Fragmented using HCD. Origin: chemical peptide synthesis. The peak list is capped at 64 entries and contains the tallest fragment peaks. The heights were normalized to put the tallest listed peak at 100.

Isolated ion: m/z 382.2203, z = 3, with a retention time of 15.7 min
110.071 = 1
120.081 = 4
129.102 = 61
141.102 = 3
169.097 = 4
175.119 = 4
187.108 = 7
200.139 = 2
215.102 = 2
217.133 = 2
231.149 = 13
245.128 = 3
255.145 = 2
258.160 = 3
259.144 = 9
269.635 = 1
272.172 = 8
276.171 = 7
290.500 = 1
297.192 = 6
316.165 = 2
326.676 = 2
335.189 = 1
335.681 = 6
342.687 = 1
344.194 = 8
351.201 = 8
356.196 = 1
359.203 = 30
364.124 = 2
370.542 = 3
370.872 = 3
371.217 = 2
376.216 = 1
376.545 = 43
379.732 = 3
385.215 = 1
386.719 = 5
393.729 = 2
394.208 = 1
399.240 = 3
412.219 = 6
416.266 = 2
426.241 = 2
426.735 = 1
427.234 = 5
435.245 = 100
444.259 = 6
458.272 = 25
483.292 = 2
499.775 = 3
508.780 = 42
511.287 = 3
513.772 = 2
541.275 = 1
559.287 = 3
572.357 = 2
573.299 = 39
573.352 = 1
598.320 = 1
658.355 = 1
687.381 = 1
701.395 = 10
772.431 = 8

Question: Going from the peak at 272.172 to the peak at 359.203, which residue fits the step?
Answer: Taking the difference yields 87.031, in agreement with serine (S), residue mass 87.032.

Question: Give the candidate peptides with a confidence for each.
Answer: {"KFPAKDVSPR": "very high"}

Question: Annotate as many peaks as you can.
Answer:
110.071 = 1 ?
120.081 = 4 imm(F)
129.102 = 61 ?
141.102 = 3 internal PA-CO
169.097 = 4 internal PA
175.119 = 4 y1
187.108 = 7 internal VS
200.139 = 2 internal AK
215.102 = 2 internal DV
217.133 = 2 internal FP-CO
231.149 = 13 ?
245.128 = 3 internal FP
255.145 = 2 y2-NH3
258.160 = 3 b2-H2O
259.144 = 9 b2-NH3
269.635 = 1 ?
272.172 = 8 y2
276.171 = 7 b2
290.500 = 1 y8+++
297.192 = 6 internal PAK
316.165 = 2 internal FPA
326.676 = 2 ?
335.189 = 1 b6-H2O++
335.681 = 6 b6-NH3++
342.687 = 1 y6-NH3++
344.194 = 8 b6++
351.201 = 8 y6++
356.196 = 1 b3-NH3
359.203 = 30 y3
364.124 = 2 ?
370.542 = 3 ?
370.872 = 3 ?
371.217 = 2 ?
376.216 = 1 precursor-H2O+++
376.545 = 43 precursor-NH3+++
379.732 = 3 ?
385.215 = 1 b7-NH3++
386.719 = 5 y7++
393.729 = 2 b7++
394.208 = 1 ?
399.240 = 3 ?
412.219 = 6 internal PAKD
416.266 = 2 a4
426.241 = 2 y8-H2O++
426.735 = 1 y8-NH3++
427.234 = 5 b4-NH3
435.245 = 100 y8++
444.259 = 6 b4
458.272 = 25 y4
483.292 = 2 ?
499.775 = 3 y9-H2O++
508.780 = 42 y9++
511.287 = 3 internal PAKDV
513.772 = 2 ?
541.275 = 1 ?
559.287 = 3 ?
572.357 = 2 b5
573.299 = 39 y5
573.352 = 1 ?
598.320 = 1 internal PAKDVS
658.355 = 1 ?
687.381 = 1 b6
701.395 = 10 y6
772.431 = 8 y7